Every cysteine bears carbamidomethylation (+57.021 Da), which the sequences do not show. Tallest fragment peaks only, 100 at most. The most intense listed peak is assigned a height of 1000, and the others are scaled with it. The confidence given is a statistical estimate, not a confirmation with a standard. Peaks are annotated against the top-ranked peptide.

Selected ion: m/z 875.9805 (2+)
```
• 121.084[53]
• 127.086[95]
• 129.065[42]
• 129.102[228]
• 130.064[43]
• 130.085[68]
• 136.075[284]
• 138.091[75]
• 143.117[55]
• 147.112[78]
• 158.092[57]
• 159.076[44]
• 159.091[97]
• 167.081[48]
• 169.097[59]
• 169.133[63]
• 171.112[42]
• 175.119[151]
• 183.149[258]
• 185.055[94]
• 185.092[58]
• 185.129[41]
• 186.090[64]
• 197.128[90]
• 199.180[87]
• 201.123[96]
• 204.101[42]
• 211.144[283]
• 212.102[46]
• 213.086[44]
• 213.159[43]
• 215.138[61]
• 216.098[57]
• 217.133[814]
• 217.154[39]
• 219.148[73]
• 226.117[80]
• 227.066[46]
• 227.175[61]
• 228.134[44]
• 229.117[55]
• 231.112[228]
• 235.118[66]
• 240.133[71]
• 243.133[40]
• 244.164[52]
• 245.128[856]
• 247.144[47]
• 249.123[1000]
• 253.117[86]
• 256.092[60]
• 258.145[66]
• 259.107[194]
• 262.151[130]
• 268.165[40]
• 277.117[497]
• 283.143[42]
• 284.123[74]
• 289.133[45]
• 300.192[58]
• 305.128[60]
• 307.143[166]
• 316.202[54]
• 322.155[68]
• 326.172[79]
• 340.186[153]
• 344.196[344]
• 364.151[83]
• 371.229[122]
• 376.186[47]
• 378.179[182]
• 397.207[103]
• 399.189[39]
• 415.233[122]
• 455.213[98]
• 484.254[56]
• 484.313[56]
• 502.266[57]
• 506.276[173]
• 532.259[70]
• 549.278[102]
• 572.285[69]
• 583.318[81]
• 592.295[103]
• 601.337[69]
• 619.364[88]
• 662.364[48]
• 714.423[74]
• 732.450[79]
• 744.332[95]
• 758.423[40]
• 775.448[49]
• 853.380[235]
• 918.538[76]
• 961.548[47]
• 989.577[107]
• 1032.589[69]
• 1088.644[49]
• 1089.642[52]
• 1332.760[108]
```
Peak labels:
* 147.112 = y1 +K
* 307.143 = y2 +C
* 378.179 = y3 +A
* 549.278 = y4 +K(carb)
* 662.364 = y5 +I
* 775.448 = y6 +L
* 961.548 = y8 +SV
* 1032.589 = y9 +A
* 277.117 = b2 +EF
* 376.186 = b3 +V
* 129.102 = y1-18
* 130.085 = y1-17
* 289.133 = y2-18
* 532.259 = y4-17
* 758.423 = y6-17
* 259.107 = b2-18
* 249.123 = a2
* 240.133 = internal VAS-18
* 258.145 = internal VAS
* 300.192 = internal SVL
* 344.196 = internal FVP
* 371.229 = internal ASVL
* 415.233 = internal PFVA
* 502.266 = internal PFVAS
* 601.337 = internal PFVASV
Best hit: EFVPFVASVLIK(carb)ACK (80%)
Neutral mass: 1749.946 Da

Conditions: Digestion protease: trypsin. Fragmentation | HCD.